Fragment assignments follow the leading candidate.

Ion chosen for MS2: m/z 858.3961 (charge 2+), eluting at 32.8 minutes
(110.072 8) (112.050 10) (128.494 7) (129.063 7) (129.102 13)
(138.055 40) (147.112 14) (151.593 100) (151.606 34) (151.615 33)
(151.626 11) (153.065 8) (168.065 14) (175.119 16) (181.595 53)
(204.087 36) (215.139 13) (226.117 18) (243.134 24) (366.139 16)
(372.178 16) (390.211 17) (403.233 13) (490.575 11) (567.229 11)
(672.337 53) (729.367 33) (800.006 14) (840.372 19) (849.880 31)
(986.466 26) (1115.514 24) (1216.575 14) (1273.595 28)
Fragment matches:
y1: 175.12
y4: 390.21
y7: 672.34
y8: 729.37
y10: 986.47
y11: 1115.51
y12: 1216.58
y13: 1273.60
b2: 243.13
b3: 372.18
b8-H2O: 840.37
a2: 215.14
prec-NH3^2: 849.88
Sequences that fit:
#1 IEEAGTEQEGGPQGGTR (prob. 99%)
Modifications: none | Calculated monoisotopic mass: 1714.7758 Da | Mass error: +1.1 ppm | Stretches of unproven order: I1-E2, Q8-E9, G11-Q13, G14-T16

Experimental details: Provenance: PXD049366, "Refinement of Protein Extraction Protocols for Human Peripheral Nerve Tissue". Sample species: Homo sapiens. Recorded for this sample: material: sural nerve tissue, fresh frozen; extract: RIPA buffer then 8 M urea, Bullet Blender; dose: 10000 µg tissue. The digest was prepared with trypsin. MS instrument: Orbitrap Eclipse | fragmentation: HCD.